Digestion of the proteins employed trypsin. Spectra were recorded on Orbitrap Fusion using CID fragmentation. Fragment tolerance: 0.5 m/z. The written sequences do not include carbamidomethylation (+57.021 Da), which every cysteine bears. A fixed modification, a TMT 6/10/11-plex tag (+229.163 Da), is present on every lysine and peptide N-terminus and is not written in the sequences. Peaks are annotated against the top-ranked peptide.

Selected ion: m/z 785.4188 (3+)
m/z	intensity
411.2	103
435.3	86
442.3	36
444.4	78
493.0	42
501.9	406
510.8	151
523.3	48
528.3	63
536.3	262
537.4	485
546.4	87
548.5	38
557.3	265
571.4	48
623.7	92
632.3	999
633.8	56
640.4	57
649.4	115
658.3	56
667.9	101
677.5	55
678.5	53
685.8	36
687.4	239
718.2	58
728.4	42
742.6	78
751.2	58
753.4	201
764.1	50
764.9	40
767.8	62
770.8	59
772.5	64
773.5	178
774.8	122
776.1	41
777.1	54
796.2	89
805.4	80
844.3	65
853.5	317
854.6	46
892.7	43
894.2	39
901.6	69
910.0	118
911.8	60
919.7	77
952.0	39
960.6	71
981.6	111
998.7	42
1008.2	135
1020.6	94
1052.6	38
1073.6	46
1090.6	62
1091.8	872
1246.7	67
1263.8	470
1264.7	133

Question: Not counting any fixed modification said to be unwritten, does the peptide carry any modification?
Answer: Yep: oxidation on M18.

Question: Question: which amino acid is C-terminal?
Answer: R (arginine).

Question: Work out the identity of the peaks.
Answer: 435.3 is y3; 536.3 is y4; 649.4 is y5; 853.5 is y7; 981.6 is y8; 1052.6 is y9; 1263.8 is y11; 632.3 is y11²⁺; 667.9 is y12²⁺; 442.3 is b2; 571.4 is b3; 805.4 is b5; 1020.6 is b7; 1091.8 is b8; 546.4 is b8²⁺; 687.4 is b11²⁺; 910.0 is b15²⁺; 960.6 is b16²⁺; 1090.6 is b18²⁺; 1246.7 is y11-NH3; 640.4 is b4-H2O; 1073.6 is b8-H2O; 1008.2 is b17-H2O²⁺; 854.6 is y7+i; 1264.7 is y11+i

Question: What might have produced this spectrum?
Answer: VIESFNTAPNAQGFLTLM[+15.9949]R (0.99)

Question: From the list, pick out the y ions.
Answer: y3, y4, y5, y7, y8, y9, y11 and y12.

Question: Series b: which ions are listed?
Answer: b2, b3, b5, b7, b8, b11, b15, b16 and b18.

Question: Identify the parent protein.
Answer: Histidine ammonia-lyase (PAPYR_117, A0ABQ8UWS1), residues 803 to 821.

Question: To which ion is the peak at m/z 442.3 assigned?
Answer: At m/z 442.3 the ion is b2, which denotes the first 2 residues (VI), charge 1+.